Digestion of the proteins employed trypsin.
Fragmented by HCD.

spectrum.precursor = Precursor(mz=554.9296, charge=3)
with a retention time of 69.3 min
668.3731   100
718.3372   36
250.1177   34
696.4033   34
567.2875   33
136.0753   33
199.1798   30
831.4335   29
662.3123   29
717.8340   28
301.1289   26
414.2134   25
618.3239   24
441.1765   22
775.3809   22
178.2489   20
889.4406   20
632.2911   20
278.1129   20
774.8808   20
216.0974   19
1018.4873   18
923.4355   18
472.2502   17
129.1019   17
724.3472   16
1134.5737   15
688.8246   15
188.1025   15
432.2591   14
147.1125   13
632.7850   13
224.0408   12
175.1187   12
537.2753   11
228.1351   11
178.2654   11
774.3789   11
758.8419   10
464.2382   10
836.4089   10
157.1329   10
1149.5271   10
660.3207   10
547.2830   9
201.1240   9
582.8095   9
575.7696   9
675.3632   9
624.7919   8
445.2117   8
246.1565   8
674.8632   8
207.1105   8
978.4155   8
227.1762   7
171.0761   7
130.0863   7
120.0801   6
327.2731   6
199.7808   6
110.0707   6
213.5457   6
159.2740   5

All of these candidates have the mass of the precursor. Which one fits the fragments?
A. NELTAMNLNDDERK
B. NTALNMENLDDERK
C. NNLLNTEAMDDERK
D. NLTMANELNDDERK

B
Per candidate, the matched b and y ions number 7 for A, 14 for B, 7 for C and 10 for D.

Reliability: 99%
Fragment matches:
- y1, 147.1125
- y3, 432.2591
- y4, 547.2830
- y5, 662.3123
- y6, 775.3809
- y7, 889.4406
- y8, 1018.4873
- y9, 1149.5271
- y10^2, 632.2911
- y11^2, 688.8246
- y12^2, 724.3472
- y13^2, 774.8808
- b2, 216.0974
- b13^2, 758.8419
- y1-H2O, 129.1019
- y1-NH3, 130.0863
- a2, 188.1025
Likely also present: NYYPVPEAR/2 at m/z 554.77, with y1 175.1187, y2 246.1565, b2 278.1129, b3 441.1765, y4 472.2502, y6 668.3731, y7 831.4335